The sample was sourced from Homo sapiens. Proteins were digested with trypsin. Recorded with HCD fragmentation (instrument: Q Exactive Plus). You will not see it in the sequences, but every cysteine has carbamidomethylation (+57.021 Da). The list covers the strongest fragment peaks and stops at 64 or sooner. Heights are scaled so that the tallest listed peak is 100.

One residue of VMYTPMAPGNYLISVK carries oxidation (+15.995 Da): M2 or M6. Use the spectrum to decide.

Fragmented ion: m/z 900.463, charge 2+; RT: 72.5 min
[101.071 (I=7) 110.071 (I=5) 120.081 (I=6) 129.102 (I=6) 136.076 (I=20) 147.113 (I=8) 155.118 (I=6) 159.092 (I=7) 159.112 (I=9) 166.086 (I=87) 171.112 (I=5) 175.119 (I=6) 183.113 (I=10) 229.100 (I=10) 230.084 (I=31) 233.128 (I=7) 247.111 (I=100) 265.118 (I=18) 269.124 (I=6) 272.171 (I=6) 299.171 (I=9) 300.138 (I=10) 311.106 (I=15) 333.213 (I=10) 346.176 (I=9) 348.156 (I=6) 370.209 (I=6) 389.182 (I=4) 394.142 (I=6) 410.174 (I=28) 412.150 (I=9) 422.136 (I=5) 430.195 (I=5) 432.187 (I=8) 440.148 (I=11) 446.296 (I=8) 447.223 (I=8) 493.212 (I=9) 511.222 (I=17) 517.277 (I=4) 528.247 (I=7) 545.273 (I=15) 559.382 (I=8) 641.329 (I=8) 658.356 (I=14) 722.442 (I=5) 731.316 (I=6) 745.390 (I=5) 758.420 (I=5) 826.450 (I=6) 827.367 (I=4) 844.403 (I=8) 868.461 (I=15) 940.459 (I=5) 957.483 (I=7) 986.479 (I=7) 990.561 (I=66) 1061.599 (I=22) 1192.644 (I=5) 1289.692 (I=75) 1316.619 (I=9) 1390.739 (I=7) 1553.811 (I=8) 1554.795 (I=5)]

M2 is the site: VM(+15.99)YTPMAPGNYLISVK. With the modification on M2 there is a fit to b2 at 247.111, b3 at 410.174 and y12 at 1289.692; with it on M6 there is not.

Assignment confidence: confident
Fragment matches:
129.10	y1-H2O
136.08	immonium Y
147.11	y1
183.11	b2-CH4SO
229.10	b2-H2O
247.11	b2
265.12	int YT
269.12	int PGN
300.14	int PMA
311.11	int M(+15.99)Y
333.21	y3
346.18	b3-CH4SO
394.14	int M(+15.99)YT-H2O
410.17	b3
412.15	int M(+15.99)YT
432.19	int PGNY
446.30	y4
447.22	b4-CH4SO
493.21	b4-H2O
511.22	b4
545.27	int PGNYL
559.38	y5
658.36	int PGNYLI
722.44	y6
868.46	precursor-CH4SO 2+
990.56	y9
1061.60	y10
1192.64	y11
1289.69	y12
1390.74	y13
1553.81	y14